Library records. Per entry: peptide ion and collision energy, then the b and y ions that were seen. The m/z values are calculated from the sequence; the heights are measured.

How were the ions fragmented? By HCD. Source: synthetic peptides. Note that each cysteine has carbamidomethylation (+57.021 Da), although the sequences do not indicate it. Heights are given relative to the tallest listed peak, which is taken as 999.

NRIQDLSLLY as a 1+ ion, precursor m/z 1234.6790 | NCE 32
271.151 : 106 (b2)
295.165 : 10 (y2)
384.235 : 37 (b3)
512.294 : 73 (b4)
627.321 : 999 (b5)
723.392 : 78 (y6)
740.405 : 84 (b6)
827.437 : 47 (b7)
940.521 : 98 (b8)
1053.605 : 161 (b9)
1120.636 : 15 (y9)

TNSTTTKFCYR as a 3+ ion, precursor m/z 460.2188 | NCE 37
175.119 : 166 (y1)
216.098 : 133 (b2)
303.130 : 19 (b3)
338.182 : 110 (y2)
387.192 : 133 (y5++)
437.716 : 94 (y6++)
488.239 : 88 (y7++)
498.213 : 364 (y3)
538.763 : 37 (y8++)
582.279 : 49 (y9++)
639.301 : 16 (y10++)
645.281 : 999 (y4)
773.376 : 397 (y5)
874.424 : 316 (y6)
975.472 : 173 (y7)
1076.519 : 31 (y8)

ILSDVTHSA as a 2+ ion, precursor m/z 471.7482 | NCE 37
177.087 : 249 (y2)
227.175 : 258 (b2)
314.146 : 999 (y3)
415.194 : 388 (y4)
716.321 : 705 (y7)
829.405 : 334 (y8)

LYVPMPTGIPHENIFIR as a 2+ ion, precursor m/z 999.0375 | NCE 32
175.119 : 70 (y1)
277.155 : 617 (b2)
288.203 : 12 (y2)
376.223 : 65 (b3)
435.271 : 36 (y3)
473.276 : 53 (b4)
513.280 : 133 (y8++)
548.355 : 10 (y4)
569.822 : 10 (y9++)
604.316 : 13 (b5)
648.857 : 10 (y11++)
662.398 : 60 (y5)
697.383 : 480 (y12++)
762.903 : 57 (y13++)
791.441 : 43 (y6)
802.417 : 19 (b7)
811.430 : 212 (y14++)
859.438 : 13 (b8)
860.964 : 61 (y15++)
928.500 : 43 (y7)
972.522 : 12 (b9)
1025.553 : 999 (y8)
1138.637 : 24 (y9)
1195.658 : 72 (y10)
1296.706 : 42 (y11)
1393.759 : 395 (y12)
1524.799 : 47 (y13)
1621.852 : 337 (y14)
1720.920 : 13 (y15)

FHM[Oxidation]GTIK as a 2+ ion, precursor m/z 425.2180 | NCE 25
147.113 : 389 (y1)
285.135 : 508 (b2)
351.684 : 999 (y6++)
418.266 : 61 (y4)
565.301 : 489 (y5)
702.360 : 81 (y6)
703.323 : 81 (b6)

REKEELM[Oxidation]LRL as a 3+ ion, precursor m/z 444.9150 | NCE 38
132.102 : 98 (y1)
207.627 : 28 (b3++)
272.148 : 505 (b4++)
274.665 : 16 (y4++)
286.151 : 999 (b2)
288.203 : 719 (y2)
331.207 : 17 (y5++)
336.669 : 293 (b5++)
393.211 : 112 (b6++)
401.287 : 865 (y3)
414.246 : 975 (b3)
466.729 : 12 (b7++)
523.271 : 9 (b8++)
543.289 : 448 (b4)
548.323 : 592 (y4)
601.322 : 16 (b9++)
661.407 : 161 (y5)
672.331 : 447 (b5)
785.415 : 36 (b6)
790.449 : 44 (y6)
919.492 : 14 (y7)

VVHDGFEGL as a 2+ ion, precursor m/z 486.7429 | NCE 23
132.102 : 455 (y1)
189.123 : 796 (y2)
199.144 : 15 (b2)
318.166 : 46 (y3)
328.164 : 13 (b6++)
336.203 : 77 (b3)
392.685 : 57 (b7++)
421.196 : 140 (b8++)
451.230 : 21 (b4)
508.251 : 54 (b5)
655.320 : 319 (b6)
774.342 : 40 (y7)
784.362 : 999 (b7)
841.384 : 752 (b8)
873.410 : 14 (y8)